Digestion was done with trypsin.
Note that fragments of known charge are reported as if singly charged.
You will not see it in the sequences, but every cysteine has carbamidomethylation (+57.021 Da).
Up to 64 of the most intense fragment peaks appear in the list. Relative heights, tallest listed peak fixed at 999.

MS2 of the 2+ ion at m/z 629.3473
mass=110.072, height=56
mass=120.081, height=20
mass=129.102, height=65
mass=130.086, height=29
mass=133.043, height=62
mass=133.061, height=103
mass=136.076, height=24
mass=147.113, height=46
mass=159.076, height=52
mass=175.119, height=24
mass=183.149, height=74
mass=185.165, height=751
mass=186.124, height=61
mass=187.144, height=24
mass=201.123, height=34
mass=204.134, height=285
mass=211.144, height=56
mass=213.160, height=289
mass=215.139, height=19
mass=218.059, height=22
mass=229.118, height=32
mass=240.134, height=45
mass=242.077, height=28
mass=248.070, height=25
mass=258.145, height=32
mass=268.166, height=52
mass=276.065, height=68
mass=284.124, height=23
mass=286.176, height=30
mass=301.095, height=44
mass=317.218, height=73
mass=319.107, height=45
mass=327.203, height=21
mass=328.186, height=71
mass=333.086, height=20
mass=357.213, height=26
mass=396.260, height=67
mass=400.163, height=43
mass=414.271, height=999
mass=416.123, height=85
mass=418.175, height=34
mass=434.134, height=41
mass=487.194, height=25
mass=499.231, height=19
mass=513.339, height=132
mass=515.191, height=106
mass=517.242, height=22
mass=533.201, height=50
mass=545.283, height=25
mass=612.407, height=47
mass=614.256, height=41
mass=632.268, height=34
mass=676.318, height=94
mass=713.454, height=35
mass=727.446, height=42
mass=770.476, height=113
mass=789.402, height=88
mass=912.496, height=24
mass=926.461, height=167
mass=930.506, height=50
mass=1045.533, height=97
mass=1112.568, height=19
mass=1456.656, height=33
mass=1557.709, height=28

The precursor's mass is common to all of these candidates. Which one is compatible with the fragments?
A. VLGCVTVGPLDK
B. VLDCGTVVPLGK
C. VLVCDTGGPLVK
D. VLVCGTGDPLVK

Candidate B.

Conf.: almost certain, 99%
Peaks accounted for: 129.102 -> y1-H2O; 130.086 -> y1-NH3; 133.043 -> imm. C(cam); 147.113 -> y1; 159.076 -> GT internal; 183.149 -> PL-CO internal; 185.165 -> a2; 186.124 -> y2-H2O; 201.123 -> TV internal; 204.134 -> y2; 211.144 -> PL internal; 213.160 -> b2; 218.059 -> CG internal; 229.118 -> LD internal; 240.134 -> GTV-H2O internal; 248.070 -> DC-CO internal; 258.145 -> GTV internal; 268.166 -> PLG internal; 276.065 -> DC internal; 301.095 -> CGT-H2O internal; 317.218 -> y3; 319.107 -> CGT internal; 328.186 -> b3; 333.086 -> DCG internal; 357.213 -> GTVV internal; 396.260 -> y4-H2O; 414.271 -> y4; 418.175 -> CGTV internal; 434.134 -> DCGT internal; 513.339 -> y5; 612.407 -> y6; 713.454 -> y7; 770.476 -> y8; 912.496 -> y9-H2O; 930.506 -> y9; 1045.533 -> y10